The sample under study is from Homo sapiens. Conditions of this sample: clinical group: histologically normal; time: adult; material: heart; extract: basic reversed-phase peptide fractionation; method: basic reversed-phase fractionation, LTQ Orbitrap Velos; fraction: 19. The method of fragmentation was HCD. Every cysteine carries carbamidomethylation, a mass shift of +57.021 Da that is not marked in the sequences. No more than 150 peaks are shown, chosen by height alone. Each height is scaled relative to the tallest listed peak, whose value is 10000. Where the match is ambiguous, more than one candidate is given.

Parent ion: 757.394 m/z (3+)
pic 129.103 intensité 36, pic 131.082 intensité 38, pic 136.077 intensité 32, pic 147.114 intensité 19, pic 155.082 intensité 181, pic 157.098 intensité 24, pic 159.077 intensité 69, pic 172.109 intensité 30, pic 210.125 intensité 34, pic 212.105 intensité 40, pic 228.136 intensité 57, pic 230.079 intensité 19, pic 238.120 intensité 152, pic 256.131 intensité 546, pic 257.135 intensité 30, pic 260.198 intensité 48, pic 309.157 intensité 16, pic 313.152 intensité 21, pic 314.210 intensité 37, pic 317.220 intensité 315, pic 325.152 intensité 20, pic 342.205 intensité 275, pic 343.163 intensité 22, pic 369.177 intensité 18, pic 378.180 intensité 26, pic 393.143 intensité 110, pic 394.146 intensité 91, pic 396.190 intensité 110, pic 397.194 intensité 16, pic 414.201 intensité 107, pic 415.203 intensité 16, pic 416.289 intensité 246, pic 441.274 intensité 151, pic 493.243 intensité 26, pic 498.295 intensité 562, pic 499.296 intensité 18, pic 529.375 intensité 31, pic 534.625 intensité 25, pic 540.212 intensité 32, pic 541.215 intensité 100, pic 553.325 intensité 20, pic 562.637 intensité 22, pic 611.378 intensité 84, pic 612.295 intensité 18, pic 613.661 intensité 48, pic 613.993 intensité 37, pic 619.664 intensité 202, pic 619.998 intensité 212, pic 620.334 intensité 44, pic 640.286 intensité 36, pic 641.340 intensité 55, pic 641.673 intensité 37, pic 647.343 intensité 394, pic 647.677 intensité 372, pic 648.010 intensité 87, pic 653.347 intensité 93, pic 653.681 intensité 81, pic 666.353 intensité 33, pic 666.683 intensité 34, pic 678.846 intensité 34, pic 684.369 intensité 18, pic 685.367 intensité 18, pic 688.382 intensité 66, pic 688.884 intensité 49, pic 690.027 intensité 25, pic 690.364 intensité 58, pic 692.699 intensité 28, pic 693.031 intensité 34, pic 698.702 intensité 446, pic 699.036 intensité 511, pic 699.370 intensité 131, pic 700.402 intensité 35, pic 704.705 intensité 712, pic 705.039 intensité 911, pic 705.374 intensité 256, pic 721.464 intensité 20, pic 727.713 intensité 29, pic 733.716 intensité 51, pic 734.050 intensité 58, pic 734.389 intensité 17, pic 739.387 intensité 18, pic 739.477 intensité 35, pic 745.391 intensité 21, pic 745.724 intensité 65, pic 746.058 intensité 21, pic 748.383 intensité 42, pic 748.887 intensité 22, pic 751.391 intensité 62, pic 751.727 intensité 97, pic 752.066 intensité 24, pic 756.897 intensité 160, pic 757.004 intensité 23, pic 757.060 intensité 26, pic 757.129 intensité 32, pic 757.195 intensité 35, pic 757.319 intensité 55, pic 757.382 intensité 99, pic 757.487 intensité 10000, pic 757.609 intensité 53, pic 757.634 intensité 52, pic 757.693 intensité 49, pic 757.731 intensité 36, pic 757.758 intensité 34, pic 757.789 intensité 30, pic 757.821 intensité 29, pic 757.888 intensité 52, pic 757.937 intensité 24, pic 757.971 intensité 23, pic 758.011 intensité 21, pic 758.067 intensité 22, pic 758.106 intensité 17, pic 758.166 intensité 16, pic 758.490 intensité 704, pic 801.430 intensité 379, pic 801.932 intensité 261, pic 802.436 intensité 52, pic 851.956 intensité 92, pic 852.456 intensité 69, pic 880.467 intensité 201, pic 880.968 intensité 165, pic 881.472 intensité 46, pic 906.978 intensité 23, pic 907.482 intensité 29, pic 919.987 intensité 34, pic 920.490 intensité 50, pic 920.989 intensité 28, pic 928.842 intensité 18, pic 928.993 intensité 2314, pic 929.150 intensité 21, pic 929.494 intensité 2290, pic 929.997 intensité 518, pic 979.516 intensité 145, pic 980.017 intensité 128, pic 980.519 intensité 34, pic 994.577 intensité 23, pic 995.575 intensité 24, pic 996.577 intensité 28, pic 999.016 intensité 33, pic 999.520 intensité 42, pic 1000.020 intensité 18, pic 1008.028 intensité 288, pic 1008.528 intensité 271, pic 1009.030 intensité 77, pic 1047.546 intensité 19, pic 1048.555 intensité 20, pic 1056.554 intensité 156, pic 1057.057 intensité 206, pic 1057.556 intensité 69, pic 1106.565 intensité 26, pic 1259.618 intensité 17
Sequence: ASPGTPGTPELRPTFSPAFSRP [high, 90%]
Intensity explained: 40%
Bond coverage: 10 of 21
Protein: LIM domain-binding protein 3 (LDB3, O75112)
Location: 128-149
Taxon: Homo sapiens
Peak labels:
a2 131.08
int. PG 155.08
b2 159.08
a3 228.14
b3-H2O 238.12
b3 256.13
b3 M+1 257.14
b4 313.15
int. SPGT 343.16
b5-H2O 396.19
b5-H2O M+1 397.19
b5 414.20
b5 M+1 415.20
b6-H2O 493.24
y12(2+) 688.38
y12(2+) M+1 688.88
y20(3+) 704.71
y20(3+) M+1 705.04
y20(3+) M+2 705.37
y21(3+) 733.72
y21(3+) M+1 734.05
y21(3+) M+2 734.39
p-H2O(3+) 751.39
p-NH3(3+) 751.73
p-NH3(3+) M+1 752.07
y14(2+) 801.43
y14(2+) M+1 801.93
y14(2+) M+2 802.44
y15(2+) 851.96
y15(2+) M+1 852.46
y16(2+) 880.47
y16(2+) M+1 880.97
y16(2+) M+2 881.47
y17-H2O(2+) 919.99
y17-H2O(2+) M+1 920.49
y17-H2O(2+) M+2 920.99
y17(2+) 928.99
y17(2+) M+1 929.49
y17(2+) M+2 930.00
y18(2+) 979.52
y18(2+) M+1 980.02
y18(2+) M+2 980.52
y19-H2O(2+) 999.02
y19-H2O(2+) M+1 999.52
y19-H2O(2+) M+2 1000.02
y19(2+) 1008.03
y19(2+) M+1 1008.53
y19(2+) M+2 1009.03
y20-H2O(2+) 1047.55
y20(2+) 1056.55
y20(2+) M+1 1057.06
y20(2+) M+2 1057.56
y10 1106.57